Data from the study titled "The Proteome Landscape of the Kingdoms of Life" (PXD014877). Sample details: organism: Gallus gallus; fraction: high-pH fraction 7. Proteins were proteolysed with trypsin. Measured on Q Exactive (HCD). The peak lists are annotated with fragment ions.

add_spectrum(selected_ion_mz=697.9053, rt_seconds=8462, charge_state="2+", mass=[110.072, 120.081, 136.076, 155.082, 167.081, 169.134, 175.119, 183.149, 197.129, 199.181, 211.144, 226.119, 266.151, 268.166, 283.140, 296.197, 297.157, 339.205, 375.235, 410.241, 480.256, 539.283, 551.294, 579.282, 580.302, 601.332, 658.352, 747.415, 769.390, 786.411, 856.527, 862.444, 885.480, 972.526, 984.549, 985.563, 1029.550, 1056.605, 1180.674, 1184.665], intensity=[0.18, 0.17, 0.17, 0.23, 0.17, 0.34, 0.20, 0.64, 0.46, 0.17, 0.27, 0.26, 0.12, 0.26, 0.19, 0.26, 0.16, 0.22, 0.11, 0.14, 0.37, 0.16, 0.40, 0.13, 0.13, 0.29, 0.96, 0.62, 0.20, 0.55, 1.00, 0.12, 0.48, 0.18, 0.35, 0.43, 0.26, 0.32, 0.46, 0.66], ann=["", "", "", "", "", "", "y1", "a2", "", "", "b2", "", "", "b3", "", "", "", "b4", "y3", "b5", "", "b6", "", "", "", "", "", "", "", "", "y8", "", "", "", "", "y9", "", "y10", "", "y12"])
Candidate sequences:
1. PLGAAEPLALSSLR [0.99]
Modifications: none
Chemical formula: C62H107N17O19
Theoretical neutral mass: 1393.7929 Da
Share of listed intensity explained: 34%
Protein: Glutathione peroxidase 1 (GPX1, A0A8V1AGF3)
Protein positions: 23-36
Organism: Gallus gallus
Order taken from the database: P1-L2, P7-S11, S12-L13